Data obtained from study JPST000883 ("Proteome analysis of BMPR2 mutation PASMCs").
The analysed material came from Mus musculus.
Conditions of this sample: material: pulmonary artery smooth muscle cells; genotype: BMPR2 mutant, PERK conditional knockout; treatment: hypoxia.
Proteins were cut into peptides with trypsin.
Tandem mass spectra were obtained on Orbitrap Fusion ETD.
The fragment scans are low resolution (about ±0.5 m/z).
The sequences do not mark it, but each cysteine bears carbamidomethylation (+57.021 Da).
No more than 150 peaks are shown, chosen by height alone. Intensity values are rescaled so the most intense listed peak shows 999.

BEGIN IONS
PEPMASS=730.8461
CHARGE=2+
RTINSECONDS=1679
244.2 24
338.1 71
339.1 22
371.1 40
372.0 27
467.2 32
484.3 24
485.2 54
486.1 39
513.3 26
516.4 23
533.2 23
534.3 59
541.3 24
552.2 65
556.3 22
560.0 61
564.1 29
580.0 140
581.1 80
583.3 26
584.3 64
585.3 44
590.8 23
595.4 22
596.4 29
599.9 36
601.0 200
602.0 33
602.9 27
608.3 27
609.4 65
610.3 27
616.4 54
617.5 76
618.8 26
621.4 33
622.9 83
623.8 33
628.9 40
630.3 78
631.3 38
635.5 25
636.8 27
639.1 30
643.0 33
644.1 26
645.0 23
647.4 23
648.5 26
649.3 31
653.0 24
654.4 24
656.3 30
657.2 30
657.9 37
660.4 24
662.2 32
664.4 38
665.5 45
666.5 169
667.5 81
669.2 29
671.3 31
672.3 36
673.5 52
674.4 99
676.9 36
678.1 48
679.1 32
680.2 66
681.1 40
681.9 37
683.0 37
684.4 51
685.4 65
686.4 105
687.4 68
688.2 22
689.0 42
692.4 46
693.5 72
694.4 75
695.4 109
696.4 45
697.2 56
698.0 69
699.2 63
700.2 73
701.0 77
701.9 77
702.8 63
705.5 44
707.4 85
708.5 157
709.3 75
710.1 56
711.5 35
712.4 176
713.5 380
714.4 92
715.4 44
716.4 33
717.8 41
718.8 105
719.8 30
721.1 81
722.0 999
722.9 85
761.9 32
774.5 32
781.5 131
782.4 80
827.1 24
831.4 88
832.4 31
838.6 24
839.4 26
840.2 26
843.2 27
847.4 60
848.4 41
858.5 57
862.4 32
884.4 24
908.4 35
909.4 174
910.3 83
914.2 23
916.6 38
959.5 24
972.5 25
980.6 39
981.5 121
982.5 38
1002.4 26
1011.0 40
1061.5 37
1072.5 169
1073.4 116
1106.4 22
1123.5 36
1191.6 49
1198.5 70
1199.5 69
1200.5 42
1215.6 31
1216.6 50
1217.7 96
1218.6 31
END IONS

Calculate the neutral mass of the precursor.
1459.678 Da; that is (m/z − 1.00728) times 2.

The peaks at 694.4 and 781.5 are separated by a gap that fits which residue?
It works out to 87.1, which fits serine (S) (residue mass 87.0).

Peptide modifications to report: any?
No, nothing to report.

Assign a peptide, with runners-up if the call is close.
EMKYQSLNEYR
Confidence: 0.99

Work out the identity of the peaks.
precursor-H2O²⁺ = 722.0, y9²⁺ = 601.0, y7 = 909.4, y8 = 1072.5, y10²⁺ = 666.5, y6 = 781.5, y8+i = 1073.4, y7+i = 910.3, y6+i = 782.4, y5 = 694.4, y2 = 338.1, b5 = 680.2, b4 = 552.2, b4-H2O = 534.3, b9 = 1123.5, y3 = 467.2, b5-H2O = 662.2, b7-H2O = 862.4

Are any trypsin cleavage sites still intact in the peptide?
1, after K3.

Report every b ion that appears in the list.
b4, b5 and b9.